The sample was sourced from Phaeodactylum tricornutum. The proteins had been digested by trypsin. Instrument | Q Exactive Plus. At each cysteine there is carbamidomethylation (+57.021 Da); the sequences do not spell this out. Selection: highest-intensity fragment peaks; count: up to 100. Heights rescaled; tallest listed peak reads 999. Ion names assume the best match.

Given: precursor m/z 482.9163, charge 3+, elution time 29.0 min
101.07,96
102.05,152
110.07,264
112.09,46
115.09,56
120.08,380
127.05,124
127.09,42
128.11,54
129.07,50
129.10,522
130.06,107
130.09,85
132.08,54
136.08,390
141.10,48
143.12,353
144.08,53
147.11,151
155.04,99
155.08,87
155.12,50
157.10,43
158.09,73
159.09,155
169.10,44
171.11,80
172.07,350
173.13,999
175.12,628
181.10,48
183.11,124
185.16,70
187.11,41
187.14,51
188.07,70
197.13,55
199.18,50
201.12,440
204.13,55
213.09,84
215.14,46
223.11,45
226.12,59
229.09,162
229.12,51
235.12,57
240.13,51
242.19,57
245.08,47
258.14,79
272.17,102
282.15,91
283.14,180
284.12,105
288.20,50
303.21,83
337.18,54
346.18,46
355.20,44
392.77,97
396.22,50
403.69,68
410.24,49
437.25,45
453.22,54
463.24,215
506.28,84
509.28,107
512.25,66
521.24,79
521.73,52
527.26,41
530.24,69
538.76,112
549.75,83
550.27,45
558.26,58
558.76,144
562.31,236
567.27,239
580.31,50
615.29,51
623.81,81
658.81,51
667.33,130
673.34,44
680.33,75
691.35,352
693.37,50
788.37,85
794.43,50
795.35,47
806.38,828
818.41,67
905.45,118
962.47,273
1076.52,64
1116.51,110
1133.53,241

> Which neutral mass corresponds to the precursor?
1445.727 Da. Working: subtract the proton mass 1.00728 from the m/z, then multiply by 3.

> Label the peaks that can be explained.
y1+ 175.12; y2+ 303.21; y3+ 463.24; y4+ 562.31; y5+ 691.35; y5++ 346.18; y6+ 806.38; y6++ 403.69; y7+ 905.45; y7++ 453.22; y8+ 962.47; y9+ 1076.52; y9++ 538.76; y10+ 1133.53; y10++ 567.27; y11++ 623.81; y12++ 667.33; b2+ 201.12; y1-NH3+ 158.09; y5-H2O+ 673.34; y6-H2O+ 788.37; y9-NH3++ 530.24; y10-NH3+ 1116.51; y10-H2O++ 558.26; y10-NH3++ 558.76; y11-NH3++ 615.29; y12-NH3++ 658.81; b2-H2O+ 183.11; a2+ 173.13; internal GV-CO 129.10; internal LG-CO 143.12; internal GN-CO 144.08; internal GV 157.10; internal LG 171.11; internal GN 172.07; internal GNG 229.09; internal EV 229.12; internal SLG-H2O 240.13; internal DE 245.08; internal SLG 258.14; immonium E 102.05; immonium R-NH3 112.09

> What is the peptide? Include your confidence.
1. ISLGNGVDEVCKR (prob. 0.99)

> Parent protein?
Formyl transferase N-terminal domain-containing protein (PTTT1_LOCUS29656, A0A8J9TPY3), residues 76 to 88.

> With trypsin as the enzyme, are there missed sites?
missed=1; after K12.

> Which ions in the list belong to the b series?
b2.

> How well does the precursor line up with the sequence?
theoretical_mz=482.9172; error=-1.8 ppm.